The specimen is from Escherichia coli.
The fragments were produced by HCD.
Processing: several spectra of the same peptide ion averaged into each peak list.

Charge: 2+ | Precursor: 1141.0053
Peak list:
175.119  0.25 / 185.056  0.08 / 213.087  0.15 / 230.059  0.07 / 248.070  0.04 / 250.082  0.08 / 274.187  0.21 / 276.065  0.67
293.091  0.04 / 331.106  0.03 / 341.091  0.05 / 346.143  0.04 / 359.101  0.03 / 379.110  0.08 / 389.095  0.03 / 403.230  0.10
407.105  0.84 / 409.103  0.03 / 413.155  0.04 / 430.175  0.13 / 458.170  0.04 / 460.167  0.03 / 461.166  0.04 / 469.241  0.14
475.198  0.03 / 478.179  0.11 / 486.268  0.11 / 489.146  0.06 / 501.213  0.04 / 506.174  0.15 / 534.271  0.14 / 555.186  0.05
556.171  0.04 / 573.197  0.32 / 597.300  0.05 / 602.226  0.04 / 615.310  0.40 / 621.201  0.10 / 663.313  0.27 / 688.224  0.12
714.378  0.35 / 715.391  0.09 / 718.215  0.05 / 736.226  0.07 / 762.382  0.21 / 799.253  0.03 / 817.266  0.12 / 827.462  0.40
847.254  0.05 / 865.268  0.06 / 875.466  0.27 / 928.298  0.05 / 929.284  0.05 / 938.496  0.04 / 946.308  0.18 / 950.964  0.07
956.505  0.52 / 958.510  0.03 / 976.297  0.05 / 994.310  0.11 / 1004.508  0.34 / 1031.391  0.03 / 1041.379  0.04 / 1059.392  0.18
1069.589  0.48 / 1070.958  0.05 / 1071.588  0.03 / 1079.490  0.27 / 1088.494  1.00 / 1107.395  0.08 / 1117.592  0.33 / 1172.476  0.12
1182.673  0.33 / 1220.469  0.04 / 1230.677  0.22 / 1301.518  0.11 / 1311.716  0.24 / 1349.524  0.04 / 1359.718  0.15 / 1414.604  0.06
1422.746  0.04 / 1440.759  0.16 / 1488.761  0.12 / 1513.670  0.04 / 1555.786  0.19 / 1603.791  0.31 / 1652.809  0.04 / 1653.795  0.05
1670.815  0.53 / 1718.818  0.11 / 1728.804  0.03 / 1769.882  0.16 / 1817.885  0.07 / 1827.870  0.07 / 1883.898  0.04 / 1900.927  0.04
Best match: [Carbamidomethyl]-CDMVDDEE[Carbamidomethyl]LLELVEMEVR
Reliability: tentative, 50%
Next best: [Carbamidomethyl]-CDMVDDE[Carbamidomethyl]ELLELVEMEVR - doubtful, 30%; [Carbamidomethyl]-CDMVD[Carbamidomethyl]DEELLELVEMEVR - doubtful, 5%
Positional isomers that this scan does not fully resolve.
Marked peaks under the best match:
175.119  y1
248.070  a2
274.187  y2
276.065  b2
346.143  internal-DMV
379.110  a3
389.095  b3-H2O
403.230  y3
407.105  b3
461.166  internal-DMVD
478.179  a4
506.174  b4
534.271  y4
621.201  b5
663.313  y5
718.215  b6-H2O
736.226  b6
762.382  y6
847.254  b7-H2O
865.268  b7
875.466  y7
1004.508  y8
1117.592  y9
1230.677  y10